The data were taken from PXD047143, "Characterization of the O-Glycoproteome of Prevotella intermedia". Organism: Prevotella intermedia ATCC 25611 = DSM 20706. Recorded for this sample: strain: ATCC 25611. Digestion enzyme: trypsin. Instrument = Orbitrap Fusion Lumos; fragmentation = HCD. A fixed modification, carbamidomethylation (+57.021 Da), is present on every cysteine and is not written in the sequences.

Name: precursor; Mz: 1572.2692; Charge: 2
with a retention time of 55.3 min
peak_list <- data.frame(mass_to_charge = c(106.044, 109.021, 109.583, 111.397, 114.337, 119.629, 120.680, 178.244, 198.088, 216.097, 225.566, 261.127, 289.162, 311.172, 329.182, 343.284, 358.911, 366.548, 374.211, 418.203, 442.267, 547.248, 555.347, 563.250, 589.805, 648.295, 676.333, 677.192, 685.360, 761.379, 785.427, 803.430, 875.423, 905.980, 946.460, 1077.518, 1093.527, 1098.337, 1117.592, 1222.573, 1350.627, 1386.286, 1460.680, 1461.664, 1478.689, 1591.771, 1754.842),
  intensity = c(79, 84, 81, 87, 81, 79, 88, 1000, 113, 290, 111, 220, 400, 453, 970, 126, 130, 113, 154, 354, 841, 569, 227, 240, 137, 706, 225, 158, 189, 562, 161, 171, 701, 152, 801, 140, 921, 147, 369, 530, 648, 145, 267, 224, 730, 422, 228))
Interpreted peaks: {"y2": 289.162, "y3": 418.203, "y4": 547.248, "y5": 648.295, "y6": 761.379, "y7": 875.423, "y8": 946.460, "y9": 1093.527, "y10": 1222.573, "y11": 1350.627, "y12": 1478.689, "y13": 1591.771, "y14": 1754.842, "b2": 216.097, "b3": 329.182, "b4": 442.267, "b5": 555.347, "b7": 803.430, "b10": 1117.592, "y12-H2O": 1460.680, "y12-NH3": 1461.664, "b2-H2O": 198.088, "b3-H2O": 311.172, "b6-NH3": 685.360, "b7-H2O": 785.427, "int(IM(+15.99))": 261.127, "int(IIM(+15.99))": 374.211}
Best hit: NTIIIM(+15.99)TSNLGSQYIQQEFANLTEENR
Match probability: 0.99
Formula: C134H215N37O48S
Calculated mass: 3142.5241 Da
Precursor error: -0.1 ppm
Matched intensity: 78%
Bonds covered: 19 of 26
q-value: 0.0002
Source protein: Chaperone protein ClpB (clpB, A0A2G9IGD8)
Residues: 709-735
Neutral mass: 3142.524 Da